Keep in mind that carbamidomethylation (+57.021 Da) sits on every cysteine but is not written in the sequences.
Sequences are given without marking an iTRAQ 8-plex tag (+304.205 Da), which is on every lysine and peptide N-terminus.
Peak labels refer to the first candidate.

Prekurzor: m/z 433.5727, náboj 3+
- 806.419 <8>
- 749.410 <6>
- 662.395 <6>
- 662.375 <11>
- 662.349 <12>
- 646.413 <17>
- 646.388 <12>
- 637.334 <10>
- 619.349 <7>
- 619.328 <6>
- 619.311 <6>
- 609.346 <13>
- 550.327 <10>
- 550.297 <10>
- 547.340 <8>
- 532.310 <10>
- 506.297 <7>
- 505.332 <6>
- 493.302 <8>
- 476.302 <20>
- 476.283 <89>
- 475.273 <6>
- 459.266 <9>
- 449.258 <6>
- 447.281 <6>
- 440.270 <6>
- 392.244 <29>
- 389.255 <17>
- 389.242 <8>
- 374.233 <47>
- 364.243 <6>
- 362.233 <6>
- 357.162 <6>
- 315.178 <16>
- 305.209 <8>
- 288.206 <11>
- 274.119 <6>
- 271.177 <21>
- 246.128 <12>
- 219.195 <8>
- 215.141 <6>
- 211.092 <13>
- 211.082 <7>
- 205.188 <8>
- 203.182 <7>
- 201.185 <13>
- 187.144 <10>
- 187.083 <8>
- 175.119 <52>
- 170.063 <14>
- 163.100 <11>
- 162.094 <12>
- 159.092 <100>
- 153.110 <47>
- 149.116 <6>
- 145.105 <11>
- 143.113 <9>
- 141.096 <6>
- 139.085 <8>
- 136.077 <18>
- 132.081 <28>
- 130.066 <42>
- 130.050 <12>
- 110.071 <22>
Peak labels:
175.119	y1
288.206	y2
389.255	y3
476.283	y4
662.349	y5
806.419	y7
392.244	b1
493.302	b2
637.334	b4
271.177	y2-NH3
475.273	b2-H2O
532.310	b3-H2O
619.328	b4-H2O
364.243	a1
159.092	immonium W
Candidates: {"STGSWSTLR": 0.99}
Modifications: only the fixed ones | Chemical formula: C49[13C]7H91N16[15N]O18 | Precursor error: +2.3 ppm | Bond coverage: 7 of 8 | Taxon: Felis catus | Measured neutral mass: 1297.696 Da | Order not shown by the fragments: G3-S4

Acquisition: Sample origin: Felis catus. Sample details: time: 7 days post-infection. Protease: trypsin. The instrument in this experiment was TripleTOF 5600.